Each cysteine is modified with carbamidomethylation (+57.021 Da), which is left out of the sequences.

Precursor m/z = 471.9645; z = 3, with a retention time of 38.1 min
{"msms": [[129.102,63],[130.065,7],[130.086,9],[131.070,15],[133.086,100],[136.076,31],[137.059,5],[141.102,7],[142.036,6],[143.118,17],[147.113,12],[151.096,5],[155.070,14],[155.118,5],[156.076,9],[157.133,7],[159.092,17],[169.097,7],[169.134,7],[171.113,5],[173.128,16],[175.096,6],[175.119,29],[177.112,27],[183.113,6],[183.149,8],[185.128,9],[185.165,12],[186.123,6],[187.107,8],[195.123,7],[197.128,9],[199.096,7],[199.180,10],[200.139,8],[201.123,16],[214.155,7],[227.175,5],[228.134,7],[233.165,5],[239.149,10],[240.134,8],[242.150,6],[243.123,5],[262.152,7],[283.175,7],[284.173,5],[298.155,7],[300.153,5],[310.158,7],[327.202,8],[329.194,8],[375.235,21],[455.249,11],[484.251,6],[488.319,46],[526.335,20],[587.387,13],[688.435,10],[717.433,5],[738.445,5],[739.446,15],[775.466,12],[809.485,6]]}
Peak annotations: 175.119 [y(1)], 262.152 [y(2)], 375.235 [y(3)], 488.319 [y(4)], 587.387 [y(5)], 688.435 [y(6)], 775.466 [y(7)], 200.139 [b(2)], 526.335 [b(6)], 183.113 [b(2)-17], 177.112 [b(4)-17^2], 809.485 [b(9)-18], 242.150 [internal AAV], 327.202 [internal AVVG]
Top hit: KAAVVGISTVILSR
Conf.: 0.99
PTMs: none; Chemical formula: C63H116N18O18; Precursor error: +0.1 ppm; Intensity explained: 27%; Bond coverage: 9 of 13; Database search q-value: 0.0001; Protein: Sideroflexin-1-3 (Sfxn1-3, Q9VN13); Organism: Drosophila melanogaster; Precursor neutral mass: 1412.872 Da; Order not shown by the fragments: K1-A2, A3-G6

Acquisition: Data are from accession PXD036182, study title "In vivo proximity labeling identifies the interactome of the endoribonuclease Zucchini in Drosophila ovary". Organism(s): Drosophila melanogaster. Sample conditions: material: ovary; genotype: transgenic Zucchini-TurboID; treatment: bait: Zucchini-TurboID; extract: streptavidin-enriched biotinylated peptides. Digestion enzyme: trypsin. How were the spectra acquired? On Orbitrap Eclipse, using HCD.